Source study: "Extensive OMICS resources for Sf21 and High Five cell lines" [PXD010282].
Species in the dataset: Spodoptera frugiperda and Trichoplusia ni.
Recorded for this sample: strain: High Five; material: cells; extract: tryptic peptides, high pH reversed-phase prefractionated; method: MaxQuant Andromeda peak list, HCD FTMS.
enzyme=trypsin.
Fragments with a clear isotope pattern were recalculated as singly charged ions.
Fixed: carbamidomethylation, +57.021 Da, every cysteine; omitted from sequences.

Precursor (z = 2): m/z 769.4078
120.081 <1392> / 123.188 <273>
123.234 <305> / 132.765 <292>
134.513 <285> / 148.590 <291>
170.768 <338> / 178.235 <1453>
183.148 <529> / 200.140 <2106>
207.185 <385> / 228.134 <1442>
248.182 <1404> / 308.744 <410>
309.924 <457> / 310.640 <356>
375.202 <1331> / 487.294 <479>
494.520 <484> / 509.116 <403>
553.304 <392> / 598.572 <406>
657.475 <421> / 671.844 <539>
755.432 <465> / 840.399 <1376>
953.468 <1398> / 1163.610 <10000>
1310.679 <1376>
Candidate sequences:
- NLFPILYLMEER | highly likely, 90%
Modifications: none | Monoisotopic mass: 1536.8010 Da | Precursor mass error: +0.0 ppm | Bonds covered: 3 of 11 | Organism: Trichoplusia ni | Residues the ladder does not order: N1-L2, P4-I5, L6-R12
Assigned peaks: 120.081 F immonium, 200.140 a2, 228.134 b2, 375.202 b3, 487.294 int. PILY, 953.468 y7, 1163.610 y9, 1310.679 y10